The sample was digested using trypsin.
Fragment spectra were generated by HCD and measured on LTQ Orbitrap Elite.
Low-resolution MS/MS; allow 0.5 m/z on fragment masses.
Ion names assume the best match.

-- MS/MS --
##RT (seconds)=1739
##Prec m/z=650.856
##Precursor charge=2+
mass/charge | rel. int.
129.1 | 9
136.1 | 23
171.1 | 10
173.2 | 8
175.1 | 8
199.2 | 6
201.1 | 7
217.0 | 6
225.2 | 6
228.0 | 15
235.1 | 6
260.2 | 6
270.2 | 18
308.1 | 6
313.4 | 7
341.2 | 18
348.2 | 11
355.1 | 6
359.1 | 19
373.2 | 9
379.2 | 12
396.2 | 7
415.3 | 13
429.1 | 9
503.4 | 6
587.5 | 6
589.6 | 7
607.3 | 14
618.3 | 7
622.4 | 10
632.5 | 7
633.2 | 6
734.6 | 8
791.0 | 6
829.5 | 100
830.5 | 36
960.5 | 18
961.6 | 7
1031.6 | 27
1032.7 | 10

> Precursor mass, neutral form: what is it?
Taking the proton mass 1.00728 off the m/z and then multiplying by 2 gives 1299.697 Da.

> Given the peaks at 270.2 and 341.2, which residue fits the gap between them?
The gap comes to 71.0. The residue that fits is alanine (A), residue mass 71.0.

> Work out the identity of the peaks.
175.1 [y1 +R], 503.4 [y4 +SLQ], 829.5 [y7 +PTQ], 415.3 [y7++], 960.5 [y8 +M], 1031.6 [y9 +A], 171.1 [b2 +IG], 270.2 [b3 +V], 341.2 [b4 +A], 313.4 [a4], 830.5 [y7 13C], 961.6 [y8 13C], 1032.7 [y9 13C]

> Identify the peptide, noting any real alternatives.
1. IGVAMPTQSLQR	99%

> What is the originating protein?
Putative solute-binding component of ABC transporter (Ccel_1987, B8I3J2, Ruminiclostridium cellulolyticum), residues 53 to 64.

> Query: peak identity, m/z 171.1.
The ion b2 accounts for m/z 171.1: the first 2 residues (IG), charge 1+.

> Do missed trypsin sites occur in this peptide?
None present.

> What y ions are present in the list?
y1, y4, y7, y8 and y9.